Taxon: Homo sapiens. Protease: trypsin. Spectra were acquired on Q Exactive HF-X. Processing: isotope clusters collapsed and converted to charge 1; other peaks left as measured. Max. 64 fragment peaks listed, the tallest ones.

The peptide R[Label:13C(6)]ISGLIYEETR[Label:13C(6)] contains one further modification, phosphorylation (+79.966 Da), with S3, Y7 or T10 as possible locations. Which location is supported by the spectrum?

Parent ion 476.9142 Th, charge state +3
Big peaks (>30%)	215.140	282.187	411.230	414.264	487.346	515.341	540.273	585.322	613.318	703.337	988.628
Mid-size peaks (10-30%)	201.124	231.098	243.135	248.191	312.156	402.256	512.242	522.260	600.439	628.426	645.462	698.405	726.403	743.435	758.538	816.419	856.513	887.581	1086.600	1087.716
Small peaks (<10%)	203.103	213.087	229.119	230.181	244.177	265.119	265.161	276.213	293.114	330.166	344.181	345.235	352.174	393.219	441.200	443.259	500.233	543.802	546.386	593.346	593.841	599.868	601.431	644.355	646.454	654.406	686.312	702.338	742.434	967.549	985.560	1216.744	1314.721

The site is S3, and the peptide is written R[Label:13C(6)]IS[Phospho]GLIYEETR[Label:13C(6)]. Putting the modification on S3 matches b5 at 613.318, y5 at 703.337 and b6 at 726.403; putting it on Y7 does not. Localization to S3 is in line with y4 at 540.273, b5 at 613.318 and y5 at 703.337; localization to T10 is not.

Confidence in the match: very strong, 99%
Labelled peaks:
  282.187 y2
  411.230 y3
  540.273 y4
  703.337 y5
  352.174 y5²⁺
  816.419 y6
  276.213 b2
  500.233 b4
  613.318 b5
  726.403 b6
  265.161 y2-NH3
  393.219 y3-H2O
  522.260 y4-H2O
  686.312 y5-NH3
  345.235 b3-H3PO4
  402.256 b4-H3PO4
  515.341 b5-H3PO4
  628.426 b6-H3PO4
  585.322 a5
  698.405 a6
  203.103 internal ET-CO
  213.087 internal ET-H2O
  231.098 internal ET
  265.119 internal YE-CO
  293.114 internal YE